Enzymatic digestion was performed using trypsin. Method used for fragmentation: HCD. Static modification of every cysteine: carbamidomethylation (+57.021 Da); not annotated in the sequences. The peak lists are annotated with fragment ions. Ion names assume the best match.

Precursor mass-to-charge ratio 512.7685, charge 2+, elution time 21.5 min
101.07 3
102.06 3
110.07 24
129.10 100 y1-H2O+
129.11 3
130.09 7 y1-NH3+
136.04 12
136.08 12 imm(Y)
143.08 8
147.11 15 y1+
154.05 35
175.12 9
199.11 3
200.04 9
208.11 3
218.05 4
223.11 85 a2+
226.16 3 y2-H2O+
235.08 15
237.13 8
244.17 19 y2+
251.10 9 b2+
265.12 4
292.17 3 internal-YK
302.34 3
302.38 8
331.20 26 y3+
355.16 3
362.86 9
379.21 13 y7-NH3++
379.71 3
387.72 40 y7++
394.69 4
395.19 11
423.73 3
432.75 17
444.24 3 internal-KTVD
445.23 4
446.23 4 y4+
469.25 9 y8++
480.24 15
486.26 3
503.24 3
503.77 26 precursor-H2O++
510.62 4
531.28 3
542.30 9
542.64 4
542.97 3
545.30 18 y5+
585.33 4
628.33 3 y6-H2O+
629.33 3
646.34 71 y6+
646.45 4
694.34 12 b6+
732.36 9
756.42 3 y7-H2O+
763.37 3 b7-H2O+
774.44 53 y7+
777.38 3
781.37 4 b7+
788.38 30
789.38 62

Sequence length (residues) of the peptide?
9 residues in total.

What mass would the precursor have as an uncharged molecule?
Mass (neutral) 1023.522 Da, computed as (m/z − 1.00728) × 2.

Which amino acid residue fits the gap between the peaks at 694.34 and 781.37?
Delta = 87.03; match: serine (S) (residue mass 87.03).

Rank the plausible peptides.
SYKTVDSPK [near certain, 99%]